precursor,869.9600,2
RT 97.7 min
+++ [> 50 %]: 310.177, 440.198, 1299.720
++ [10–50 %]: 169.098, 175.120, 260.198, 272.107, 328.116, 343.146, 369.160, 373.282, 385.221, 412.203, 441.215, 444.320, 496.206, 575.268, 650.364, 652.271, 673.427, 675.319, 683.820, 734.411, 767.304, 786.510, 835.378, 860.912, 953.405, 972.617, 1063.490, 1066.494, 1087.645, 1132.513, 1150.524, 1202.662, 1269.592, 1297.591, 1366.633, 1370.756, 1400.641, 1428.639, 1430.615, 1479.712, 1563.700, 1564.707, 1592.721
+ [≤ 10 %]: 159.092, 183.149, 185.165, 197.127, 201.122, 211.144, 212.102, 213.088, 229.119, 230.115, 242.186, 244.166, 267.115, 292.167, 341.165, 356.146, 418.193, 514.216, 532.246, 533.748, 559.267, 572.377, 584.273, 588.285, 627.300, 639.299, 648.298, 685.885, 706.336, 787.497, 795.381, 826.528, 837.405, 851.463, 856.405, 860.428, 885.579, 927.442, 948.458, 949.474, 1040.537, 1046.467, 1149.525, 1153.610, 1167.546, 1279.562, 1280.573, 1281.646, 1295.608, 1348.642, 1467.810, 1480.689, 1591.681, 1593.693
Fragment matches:
ion	m/z
y2	260.198
y3	373.282
y4	444.320
y5	572.377
y6	673.427
y7	786.510
y8	885.579
y9	972.617
y10	1087.645
y11	1202.662
y12	1299.720
y12^2+	650.364
y13	1370.756
y13^2+	685.885
y14	1467.810
y14^2+	734.411
b2	272.107
b3	369.160
b4	440.198
b6	652.271
b7	767.304
b9	953.405
b10	1066.494
b10^2+	533.748
b11	1167.546
b11^2+	584.273
b12	1295.608
b12^2+	648.298
b13	1366.633
b13^2+	683.820
b14	1479.712
y2-H2O	242.186
b11-H2O	1149.525
b11-H2O^2+	575.268
b12-H2O^2+	639.299
a3	341.165
a4	412.203
int. PA	169.098
int. TQ-H2O	212.102
int. PD	213.088
int. TQ	230.115
int. PDD	328.116
int. PAPDD	496.206
int. PDDSV	514.216
int. PDDSVL	627.300
Suggested sequence: C(+39.99)KPAPDDSVLTQALLK 75%; else another sequence or form 25%
Precursor neutral mass: 1737.905 Da

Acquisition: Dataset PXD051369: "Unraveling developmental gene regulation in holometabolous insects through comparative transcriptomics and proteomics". This one is from Bombyx mori. Sample details: material: whole animal; time: pupa, day 3 post-pupation; stage: pupa. Digestion was done with trypsin. Data were collected with HCD fragmentation on Orbitrap Exploris 480.